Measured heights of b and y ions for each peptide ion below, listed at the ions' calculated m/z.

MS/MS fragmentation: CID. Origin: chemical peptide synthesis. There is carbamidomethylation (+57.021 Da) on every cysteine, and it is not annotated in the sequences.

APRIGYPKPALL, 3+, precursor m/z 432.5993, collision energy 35
582.848,1.000 <b11^2>
316.223,0.120 <y3>
319.715,0.110 <y6^2>
329.687,0.090 <b6^2>
638.424,0.070 <y6>
526.306,0.050 <b10^2>
658.367,0.050 <b6>
132.102,0.030 <y1>

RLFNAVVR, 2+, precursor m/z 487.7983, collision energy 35
800.478,1.000 <b7>
701.409,0.889 <b6>
175.119,0.667 <y1>
818.488,0.556 <y7>
705.404,0.481 <y6>
602.341,0.333 <b5>
444.293,0.185 <y4>
531.304,0.148 <b4>
558.336,0.148 <y5>
222.650,0.074 <y4^2>
373.256,0.074 <y3>
409.748,0.074 <y7^2>
417.261,0.074 <b3>
270.192,0.037 <b2>
274.187,0.037 <y2>

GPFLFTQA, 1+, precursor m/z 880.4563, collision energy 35
791.409,1.000 <b7>
562.302,0.610 <b5>
663.350,0.550 <b6>
579.314,0.120 <y5>
466.230,0.110 <y4>
415.234,0.070 <b4>
726.382,0.040 <y6>
302.150,0.030 <b3>
823.435,0.030 <y7>
319.161,0.020 <y3>

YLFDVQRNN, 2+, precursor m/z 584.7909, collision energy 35
531.263,1.000 <y4>
892.427,0.667 <y7>
539.250,0.407 <b4>
745.359,0.333 <y6>
403.205,0.296 <y3>
518.764,0.296 <b8^2>
277.155,0.222 <b2>
446.717,0.222 <y7^2>
638.318,0.185 <b5>
766.377,0.185 <b6>
424.223,0.111 <b3>
922.478,0.111 <b7>
503.259,0.074 <y8^2>
630.332,0.074 <y5>
1036.521,0.074 <b8>

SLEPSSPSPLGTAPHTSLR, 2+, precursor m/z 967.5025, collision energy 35
802.923,1.000 <y16^2>
710.394,0.290 <y6>
1333.722,0.270 <y13>
1149.637,0.140 <y11>
867.444,0.110 <y17^2>
939.501,0.110 <y9>
781.432,0.090 <y7>
785.368,0.060 <b8>
1224.611,0.060 <b13>
601.283,0.050 <b6>
667.365,0.050 <y13^2>
1420.754,0.040 <y14>
375.235,0.030 <y3>
575.322,0.030 <y11^2>
882.479,0.030 <y8>
923.987,0.030 <y18^2>
995.504,0.030 <b10>
1236.670,0.030 <y12>
1604.839,0.030 <y16>
476.283,0.020 <y4>
1153.573,0.020 <b12>
1458.722,0.020 <b15>
1559.770,0.020 <b16>
1759.886,0.020 <b18>
613.342,0.010 <y5>
754.397,0.010 <y15^2>
1052.585,0.010 <y10>

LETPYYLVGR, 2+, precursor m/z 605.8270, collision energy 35
867.472,1.000 <y7>
484.764,0.900 <y8^2>
968.520,0.710 <y8>
344.182,0.380 <b3>
979.513,0.330 <b8>
243.134,0.290 <b2>
232.140,0.280 <y2>
444.293,0.170 <y4>
434.240,0.160 <y7^2>
770.420,0.110 <y6>
549.285,0.100 <y9^2>
880.445,0.100 <b7>
767.361,0.090 <b6>
331.209,0.080 <y3>
441.234,0.060 <b4>
175.119,0.050 <y1>
304.182,0.050 <y5^2>
1036.535,0.050 <b9>
385.713,0.040 <y6^2>
1097.563,0.020 <y9>

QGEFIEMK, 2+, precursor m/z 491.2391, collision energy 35
407.196,1.000 <y3>
520.280,0.360 <y4>
278.153,0.300 <y2>
667.348,0.210 <y5>
704.325,0.090 <b6>
398.699,0.050 <y6^2>
796.391,0.050 <y6>
315.130,0.040 <b3>
462.198,0.040 <b4>
853.412,0.030 <y7>
147.113,0.020 <y1>
427.210,0.020 <y7^2>
835.365,0.020 <b7>
575.282,0.010 <b5>

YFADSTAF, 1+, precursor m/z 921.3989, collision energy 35
756.320,1.000 <b7>
685.283,0.280 <b6>
497.203,0.170 <b4>
584.235,0.080 <b5>
611.267,0.070 <y6>
311.139,0.030 <b2>
382.176,0.030 <b3>
540.230,0.030 <y5>
425.203,0.020 <y4>
758.336,0.010 <y7>